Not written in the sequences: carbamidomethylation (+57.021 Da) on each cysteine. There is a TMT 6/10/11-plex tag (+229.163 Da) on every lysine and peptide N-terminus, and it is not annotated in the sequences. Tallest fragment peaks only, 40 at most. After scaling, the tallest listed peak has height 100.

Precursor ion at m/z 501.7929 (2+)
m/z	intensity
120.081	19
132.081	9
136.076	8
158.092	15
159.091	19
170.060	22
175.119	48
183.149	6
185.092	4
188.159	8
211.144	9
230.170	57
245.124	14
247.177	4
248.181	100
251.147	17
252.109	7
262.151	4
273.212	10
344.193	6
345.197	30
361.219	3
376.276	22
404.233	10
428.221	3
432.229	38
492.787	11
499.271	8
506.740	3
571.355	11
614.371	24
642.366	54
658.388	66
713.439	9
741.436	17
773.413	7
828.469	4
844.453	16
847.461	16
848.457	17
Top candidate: N[Deamidated]SPLVSR
Assignment confidence: firm, 99%
Mods: deamidation on N1
Formula: C40[13C]4H76N11[15N]O14
Explained intensity: 58%
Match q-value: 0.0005
Protein: Malate dehydrogenase, mitochondrial (MDH2, P40926)
Precursor neutral mass: 1001.571 Da
Assigned peaks:
m/z 658.388: y6
m/z 230.170: intact tag
m/z 642.366: b4
m/z 175.119: y1
m/z 432.229: b2
m/z 345.197: b1
m/z 614.371: a4
m/z 741.436: b5
m/z 158.092: y1-NH3
m/z 245.124: y2-NH3
m/z 571.355: y5
m/z 492.787: precursor-H2O 2+
m/z 404.233: a2
m/z 713.439: a5
m/z 211.144: int. PL
m/z 344.193: y3-NH3
m/z 183.149: int. PL-CO
m/z 828.469: b6
m/z 262.151: y2
m/z 185.092: int. SP
m/z 361.219: y3

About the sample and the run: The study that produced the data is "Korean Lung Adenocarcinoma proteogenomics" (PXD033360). The specimen is from Homo sapiens. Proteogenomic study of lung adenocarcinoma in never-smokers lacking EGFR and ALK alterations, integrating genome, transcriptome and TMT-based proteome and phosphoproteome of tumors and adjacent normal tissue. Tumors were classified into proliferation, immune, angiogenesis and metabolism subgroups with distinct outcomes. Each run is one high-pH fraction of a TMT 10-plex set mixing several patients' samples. Enzyme used for proteolysis: trypsin. Spectra from Q Exactive, fragmentation method HCD.